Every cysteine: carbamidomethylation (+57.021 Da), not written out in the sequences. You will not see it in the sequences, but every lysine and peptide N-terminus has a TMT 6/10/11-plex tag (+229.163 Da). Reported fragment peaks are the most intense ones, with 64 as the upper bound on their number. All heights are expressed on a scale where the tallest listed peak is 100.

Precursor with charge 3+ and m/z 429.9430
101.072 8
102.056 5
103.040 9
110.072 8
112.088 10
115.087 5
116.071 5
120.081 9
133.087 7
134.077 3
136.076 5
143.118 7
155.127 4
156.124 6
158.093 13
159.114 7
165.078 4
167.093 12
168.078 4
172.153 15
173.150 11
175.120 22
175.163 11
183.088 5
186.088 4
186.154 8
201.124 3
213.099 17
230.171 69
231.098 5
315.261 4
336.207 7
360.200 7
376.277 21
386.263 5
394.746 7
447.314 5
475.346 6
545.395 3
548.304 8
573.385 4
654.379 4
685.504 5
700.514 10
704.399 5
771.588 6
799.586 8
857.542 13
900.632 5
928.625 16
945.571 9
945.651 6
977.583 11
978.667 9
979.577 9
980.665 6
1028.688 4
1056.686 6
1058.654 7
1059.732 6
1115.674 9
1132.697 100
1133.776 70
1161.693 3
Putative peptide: IKVEQGR
ID confidence: 80%
Lower-ranked matches: another sequence or form (prob. 20%)
Fragment ions: tag ion at 230.171; y1 at 175.120; b4 at 928.625; y1-NH3 at 158.093; immonium R-NH3 at 112.088; b2 at 700.514; y6 at 945.571; b3 at 799.586; immonium Q at 101.072; y3 at 360.200; b5 at 1056.686; a3 at 771.588; immonium E at 102.056; a4 at 900.632; a5 at 1028.688; a1 at 315.261

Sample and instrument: Source species: Cupriavidus necator H16. Peptides were produced with trypsin as the protease. Instrument for these spectra: Q Exactive. Note that fragments of known charge are reported as if singly charged.